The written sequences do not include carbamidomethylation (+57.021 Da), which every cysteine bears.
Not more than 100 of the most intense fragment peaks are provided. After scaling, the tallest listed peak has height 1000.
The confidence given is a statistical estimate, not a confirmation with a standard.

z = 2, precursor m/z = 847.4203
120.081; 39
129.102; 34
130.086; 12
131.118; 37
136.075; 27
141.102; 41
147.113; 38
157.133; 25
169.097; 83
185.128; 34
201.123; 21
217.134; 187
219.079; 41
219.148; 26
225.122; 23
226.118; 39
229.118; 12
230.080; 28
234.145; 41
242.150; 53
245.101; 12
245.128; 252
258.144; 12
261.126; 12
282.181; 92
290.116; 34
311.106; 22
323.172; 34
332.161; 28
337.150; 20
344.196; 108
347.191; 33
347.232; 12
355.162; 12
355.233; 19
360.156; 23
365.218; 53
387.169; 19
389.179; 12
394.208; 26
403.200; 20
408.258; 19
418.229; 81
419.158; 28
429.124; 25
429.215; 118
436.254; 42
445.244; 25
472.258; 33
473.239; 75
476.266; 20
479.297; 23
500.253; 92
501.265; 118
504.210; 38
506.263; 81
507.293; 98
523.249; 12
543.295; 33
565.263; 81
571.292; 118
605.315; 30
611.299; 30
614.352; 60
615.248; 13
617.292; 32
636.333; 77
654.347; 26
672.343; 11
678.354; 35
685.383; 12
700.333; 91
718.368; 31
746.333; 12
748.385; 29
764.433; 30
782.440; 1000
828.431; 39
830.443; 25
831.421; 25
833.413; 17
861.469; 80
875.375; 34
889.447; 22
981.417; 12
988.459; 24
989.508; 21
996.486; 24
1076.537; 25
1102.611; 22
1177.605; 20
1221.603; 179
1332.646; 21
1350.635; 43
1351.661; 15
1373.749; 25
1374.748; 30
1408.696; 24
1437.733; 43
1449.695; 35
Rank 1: PFVEPQYDIEEISK
Estimated confidence: very strong
Alternative assignments: -
Modifications: none | Calculated mass: 1692.8247 Da | Precursor error: +0.8 ppm | Matched intensity: 27% | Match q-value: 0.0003 | Neutral mass: 1692.826 Da | Order taken from the database: P1-F2, P5-Q6, D8-I9
What each peak is: b2 (245.128); a2 (217.134); y10 (1221.603); b3 (344.196); b4 (473.239); y11 (1350.635); y2 (234.145); imm(F) (120.081); y1 (147.113); int(PQYD) (504.210); y12 (1449.695); y1-H2O (129.102); int(PQYDI) (617.292); y5 (605.315); y10++ (611.299); imm(Y) (136.075); a4 (445.244); y8 (996.486); y11-H2O (1332.646); y4 (476.266); int(EPQ-H2O) (337.150); y7 (833.413); int(PQY) (389.179); y1-NH3 (130.086); int(EPQ) (355.162); int(PQYDIE) (746.333); y3 (347.232)

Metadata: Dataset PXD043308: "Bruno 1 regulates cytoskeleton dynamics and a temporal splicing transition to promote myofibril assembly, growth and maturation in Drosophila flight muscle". Sample from Drosophila melanogaster. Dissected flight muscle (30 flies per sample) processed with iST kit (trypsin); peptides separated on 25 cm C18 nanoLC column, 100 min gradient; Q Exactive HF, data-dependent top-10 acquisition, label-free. Digested with trypsin. Precursors were fragmented using HCD; instrument: Q Exactive HF.